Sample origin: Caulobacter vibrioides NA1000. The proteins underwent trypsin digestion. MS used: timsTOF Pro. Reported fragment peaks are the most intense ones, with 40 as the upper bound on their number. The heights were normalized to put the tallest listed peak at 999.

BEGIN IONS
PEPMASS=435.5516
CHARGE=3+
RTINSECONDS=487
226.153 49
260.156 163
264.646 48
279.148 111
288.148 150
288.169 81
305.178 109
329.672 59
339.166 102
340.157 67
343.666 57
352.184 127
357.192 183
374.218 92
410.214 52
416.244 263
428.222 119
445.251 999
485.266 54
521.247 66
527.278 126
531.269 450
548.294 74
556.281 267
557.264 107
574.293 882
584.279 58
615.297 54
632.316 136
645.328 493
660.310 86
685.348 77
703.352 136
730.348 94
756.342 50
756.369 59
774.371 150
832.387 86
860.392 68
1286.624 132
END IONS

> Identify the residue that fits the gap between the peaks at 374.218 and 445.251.
Peak-to-peak difference 71.033; matches alanine (A), residue mass 71.037.

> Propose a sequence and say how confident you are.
{"RMKDEAEAQAR": "confident, 99%"}

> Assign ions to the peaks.
260.16	a2
288.15	b2
357.19	y3-NH3
374.22	y3
416.24	b3
428.22	y4-NH3
445.25	y4
521.25	b9-H2O++
531.27	b4
556.28	y5-H2O
557.26	y5-NH3
574.29	y5
632.32	a5
645.33	y6
660.31	b5
756.37	y7-H2O
774.37	y7
860.39	b7